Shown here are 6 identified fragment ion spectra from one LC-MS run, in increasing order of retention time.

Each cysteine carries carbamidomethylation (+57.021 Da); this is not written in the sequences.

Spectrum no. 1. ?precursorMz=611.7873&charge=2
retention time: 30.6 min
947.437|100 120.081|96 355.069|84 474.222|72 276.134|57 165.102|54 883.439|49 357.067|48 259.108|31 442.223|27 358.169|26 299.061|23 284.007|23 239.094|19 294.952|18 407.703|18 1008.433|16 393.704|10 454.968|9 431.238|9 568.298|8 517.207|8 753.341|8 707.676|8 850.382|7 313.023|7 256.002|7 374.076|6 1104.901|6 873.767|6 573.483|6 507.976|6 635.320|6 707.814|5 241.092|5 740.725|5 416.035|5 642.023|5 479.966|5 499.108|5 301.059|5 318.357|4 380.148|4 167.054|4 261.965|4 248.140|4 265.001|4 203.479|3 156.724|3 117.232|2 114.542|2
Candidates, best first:
1. FQPPHVHM[+15.9949]VD	confident
Protein: Metallophosphoesterase MPPED2 (MPPED2, Q15777) | Residues: 36-45 | Taxon: Homo sapiens
Peak annotations: y8 at 947.437 | F immonium at 120.081 | y8++ at 474.222 | b2 at 276.134 | y8-CH4SO at 883.439 | b2-NH3 at 259.108 | y8-CH4SO++ at 442.223 | int PPHV at 431.238 | int PPHVH at 568.298 | y4 at 517.207 | y6 at 753.341 | y7 at 850.382 | y3 at 380.148 | a2 at 248.140

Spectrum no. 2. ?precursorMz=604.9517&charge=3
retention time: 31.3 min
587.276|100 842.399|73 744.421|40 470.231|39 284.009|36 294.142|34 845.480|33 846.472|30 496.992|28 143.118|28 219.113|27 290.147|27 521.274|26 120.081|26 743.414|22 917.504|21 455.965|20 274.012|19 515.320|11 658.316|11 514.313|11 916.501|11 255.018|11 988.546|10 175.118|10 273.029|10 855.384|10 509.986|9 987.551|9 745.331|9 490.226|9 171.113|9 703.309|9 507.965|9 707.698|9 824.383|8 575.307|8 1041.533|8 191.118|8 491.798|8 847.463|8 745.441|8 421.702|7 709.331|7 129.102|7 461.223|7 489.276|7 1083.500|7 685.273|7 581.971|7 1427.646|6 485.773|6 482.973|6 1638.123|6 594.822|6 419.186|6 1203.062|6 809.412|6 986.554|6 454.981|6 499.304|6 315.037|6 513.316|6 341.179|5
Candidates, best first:
1. GLTDDQVSGPPSAPAEDR with an M+1 precursor	fairly confident
Protein: Protein TFG (TFG, Q92734) | Residues: 186-203 | Taxon: Homo sapiens
Peak annotations: y5 at 587.276 | y8 at 842.399 | y9++ at 470.231 | y5++ at 294.142 | a2 at 143.118 | y2 at 290.147 | int PPSAPA at 521.274 | y6 at 658.316 | y1 at 175.118 | b9-H2O at 855.384 | y4 at 490.226 | b2 at 171.113 | y8-H2O at 824.383 | y8++ at 421.702 | y9-H2O++ at 461.223 | y11 at 1083.500 | y3 at 419.186 | int VSGP at 341.179

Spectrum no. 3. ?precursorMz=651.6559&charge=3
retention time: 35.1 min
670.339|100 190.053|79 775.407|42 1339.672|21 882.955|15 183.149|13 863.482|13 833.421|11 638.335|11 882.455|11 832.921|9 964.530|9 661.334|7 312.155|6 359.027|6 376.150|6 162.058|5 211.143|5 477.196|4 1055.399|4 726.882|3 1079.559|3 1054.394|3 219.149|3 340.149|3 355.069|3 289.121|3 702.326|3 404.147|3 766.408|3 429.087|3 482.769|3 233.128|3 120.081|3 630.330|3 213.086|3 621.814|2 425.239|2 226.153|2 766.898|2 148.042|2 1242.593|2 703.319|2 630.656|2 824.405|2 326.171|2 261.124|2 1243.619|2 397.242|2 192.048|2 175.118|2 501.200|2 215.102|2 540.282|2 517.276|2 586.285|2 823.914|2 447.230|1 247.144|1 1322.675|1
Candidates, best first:
1. [+42.0106]-M[+15.9949]VDPIPYDTPKPAGHTR	confident
Protein: Metallophosphoesterase MPPED2 (MPPED2, Q15777) | Residues: 43-59 | Taxon: Homo sapiens
Peak annotations: y12++ at 670.339 | b1 at 190.053 | y14++ at 775.407 | y12 at 1339.672 | y16++ M+1 at 882.955 | int PI-CO at 183.149 | y8 at 863.482 | y15++ M+1 at 833.421 | y6 at 638.335 | y16++ at 882.455 | y15++ at 832.921 | y9 at 964.530 | y12-H2O++ at 661.334 | int VDP at 312.155 | a3 at 376.150 | a1 at 162.058 | int PI at 211.143 | int PYDT at 477.196 | y13++ at 726.882 | y10 at 1079.559 | b3-CH4SO at 340.149 | b2 at 289.121 | b3 at 404.147 | y14-H2O++ at 766.408 | y9++ at 482.769 | int DP at 213.086 | y11++ at 621.814 | int VDPI at 425.239 | int PK at 226.153 | y14-NH3++ at 766.898 | y15-NH3++ at 824.405 | int DPI at 326.171 | a2 at 261.124 | y1 at 175.118 | b4 at 501.200 | int VD at 215.102 | y10++ at 540.282 | y14+++ at 517.276 | int PIPYD at 586.285 | y15-H2O++ at 823.914

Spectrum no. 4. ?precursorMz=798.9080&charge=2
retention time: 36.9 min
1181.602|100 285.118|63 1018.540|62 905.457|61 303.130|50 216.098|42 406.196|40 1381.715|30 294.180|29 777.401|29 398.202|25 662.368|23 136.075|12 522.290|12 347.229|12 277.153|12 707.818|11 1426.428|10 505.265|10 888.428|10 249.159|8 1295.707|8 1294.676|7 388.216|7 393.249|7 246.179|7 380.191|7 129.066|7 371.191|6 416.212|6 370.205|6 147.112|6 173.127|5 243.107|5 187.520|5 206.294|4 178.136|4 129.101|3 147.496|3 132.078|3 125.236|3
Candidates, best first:
1. TNSIYLQDSEVTVK	confident
Protein: Metallophosphoesterase MPPED2 (MPPED2, Q15777) | Residues: 157-170 | Taxon: Homo sapiens
Peak annotations: y10 at 1181.602 | b3-H2O at 285.118 | y9 at 1018.540 | y8 at 905.457 | b3 at 303.130 | b2 at 216.098 | y12 at 1381.715 | y7 at 777.401 | b4-H2O at 398.202 | y6 at 662.368 | Y immonium at 136.075 | y3 at 347.229 | int IY at 277.153 | y8-NH3 at 888.428 | int IY-CO at 249.159 | y11 at 1294.676 | a4 at 388.216 | y2 at 246.179 | b4 at 416.212 | y1 at 147.112 | y1-H2O at 129.101

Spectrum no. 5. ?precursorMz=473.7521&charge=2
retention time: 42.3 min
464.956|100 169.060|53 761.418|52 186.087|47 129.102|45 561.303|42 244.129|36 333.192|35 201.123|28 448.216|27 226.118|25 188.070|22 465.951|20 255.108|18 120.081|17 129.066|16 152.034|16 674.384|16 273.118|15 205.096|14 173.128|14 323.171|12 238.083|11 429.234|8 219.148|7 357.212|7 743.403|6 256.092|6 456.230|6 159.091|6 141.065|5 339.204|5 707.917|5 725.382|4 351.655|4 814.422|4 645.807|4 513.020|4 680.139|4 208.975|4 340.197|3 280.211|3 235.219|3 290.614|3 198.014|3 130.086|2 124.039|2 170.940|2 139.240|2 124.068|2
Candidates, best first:
1. GQSLLDKW	confident
Protein: Metallophosphoesterase MPPED2 (MPPED2, Q15777) | Residues: 193-200 | Taxon: Homo sapiens
Peak annotations: b2-NH3 at 169.060 | y6 at 761.418 | b2 at 186.087 | y4 at 561.303 | int DK at 244.129 | y2 at 333.192 | int SL at 201.123 | y3 at 448.216 | b3-H2O at 255.108 | y5 at 674.384 | b3 at 273.118 | y1 at 205.096 | int SL-CO at 173.128 | int SLLD at 429.234 | int LDK at 357.212 | y6-H2O at 743.403 | b3-NH3 at 256.092 | W immonium at 159.091 | b7-NH3 at 725.382

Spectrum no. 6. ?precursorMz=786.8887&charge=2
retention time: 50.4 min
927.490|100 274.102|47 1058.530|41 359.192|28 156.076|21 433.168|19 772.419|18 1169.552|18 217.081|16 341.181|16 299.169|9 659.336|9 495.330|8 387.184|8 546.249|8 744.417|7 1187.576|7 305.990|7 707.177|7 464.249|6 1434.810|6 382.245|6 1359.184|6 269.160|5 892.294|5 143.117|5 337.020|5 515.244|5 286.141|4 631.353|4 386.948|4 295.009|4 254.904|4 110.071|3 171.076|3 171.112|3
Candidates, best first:
1. TDGIQMPYGDILLH	confident
Protein: Metallophosphoesterase MPPED2 (MPPED2, Q15777) | Residues: 70-83 | Taxon: Homo sapiens
Peak annotations: y8 at 927.490 | b3 at 274.102 | y9 at 1058.530 | a4 at 359.192 | y1 at 156.076 | int PYGD at 433.168 | y10-NH3 at 1169.552 | b2 at 217.081 | int GIQ at 299.169 | int PYGDIL at 659.336 | y4 at 495.330 | b4 at 387.184 | int PYGDI at 546.249 | y8++ at 464.249 | y3 at 382.245 | y2 at 269.160 | int GI-CO at 143.117 | b5 at 515.244 | H immonium at 110.071 | int GI at 171.112

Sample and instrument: The sample derives from Homo sapiens. Fragmented by HCD.